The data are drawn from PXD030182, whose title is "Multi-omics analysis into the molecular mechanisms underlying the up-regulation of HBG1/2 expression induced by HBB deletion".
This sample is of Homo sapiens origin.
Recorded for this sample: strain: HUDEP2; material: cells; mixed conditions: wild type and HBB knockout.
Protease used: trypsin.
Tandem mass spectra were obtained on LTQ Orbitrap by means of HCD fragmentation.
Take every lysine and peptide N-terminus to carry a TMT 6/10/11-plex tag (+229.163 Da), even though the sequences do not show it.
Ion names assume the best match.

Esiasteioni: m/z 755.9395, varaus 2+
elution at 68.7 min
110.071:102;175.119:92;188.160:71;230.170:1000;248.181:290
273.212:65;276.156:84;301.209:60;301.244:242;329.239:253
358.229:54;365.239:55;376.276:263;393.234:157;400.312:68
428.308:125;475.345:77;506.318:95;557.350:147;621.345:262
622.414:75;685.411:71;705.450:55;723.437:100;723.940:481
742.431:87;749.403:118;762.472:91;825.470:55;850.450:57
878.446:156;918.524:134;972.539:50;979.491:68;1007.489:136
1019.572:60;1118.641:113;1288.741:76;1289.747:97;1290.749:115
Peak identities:
* 376.276 = y(1)
* 475.345 = y(2)
* 622.414 = y(3)
* 329.239 = b(1)
* 428.308 = b(2)
* 557.350 = b(3)
* 685.411 = b(4)
* 742.431 = b(5)
* 705.450 = y(4)-CH4SO
* 762.472 = y(5)-CH4SO
* 1019.572 = y(7)-CH4SO
* 1118.641 = y(8)-CH4SO
* 825.470 = b(6)-CH4SO
* 972.539 = b(7)-CH4SO
* 301.244 = a(1)
* 400.312 = a(2)
* 723.940 = parent-CH4SO^2
* 230.170 = whole tag
Top hit: VVEQGM[Oxidation]FVK (confidence 99%)
PTMs: oxidation on M6
Mass error: +0.9 ppm
Share of listed intensity explained: 58%
Bonds covered: 8 of 8
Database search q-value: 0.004
Source protein: Ubiquitin carboxyl-terminal hydrolase 15 (USP15, Q9Y4E8)
Residues: 117-125
Organism: Homo sapiens
Stretches of unproven order: none